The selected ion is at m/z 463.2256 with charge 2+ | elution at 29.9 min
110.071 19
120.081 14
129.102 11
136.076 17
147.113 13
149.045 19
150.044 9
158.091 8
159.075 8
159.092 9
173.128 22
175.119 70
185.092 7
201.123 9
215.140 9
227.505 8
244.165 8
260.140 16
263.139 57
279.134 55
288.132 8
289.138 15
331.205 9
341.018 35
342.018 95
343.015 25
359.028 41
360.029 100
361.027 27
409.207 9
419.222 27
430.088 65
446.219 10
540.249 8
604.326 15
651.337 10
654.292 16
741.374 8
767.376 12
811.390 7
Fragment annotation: 147.113 y(1) +K, 409.207 y(3) +FN(deam), 540.249 y(4) +M, 654.292 y(5) +N, 767.376 y(6) +L, 159.075 b(2) +AS, 129.102 y(1)-H2O, 244.165 a(3), 120.081 immonium F
Call: ASLNMFN(deam)K, 90%
Modified residues: deamidation on N7
Formula: C40H64N10O13S
Mass error: -0.9 ppm
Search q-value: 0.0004
Protein match: Hydroxymethylglutaryl-CoA synthase, mitochondrial (HMGCS2, Q2KIE6)

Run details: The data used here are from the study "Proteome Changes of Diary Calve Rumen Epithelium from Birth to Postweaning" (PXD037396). This sample is of Bos taurus origin. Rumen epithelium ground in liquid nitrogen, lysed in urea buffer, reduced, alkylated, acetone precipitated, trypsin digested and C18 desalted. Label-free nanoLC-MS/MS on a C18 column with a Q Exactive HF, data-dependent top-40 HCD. The sample: strain: Holstein; material: rumen epithelium. Proteins were digested with trypsin. Acquisition details: instrument Q Exactive HF, fragmentation HCD.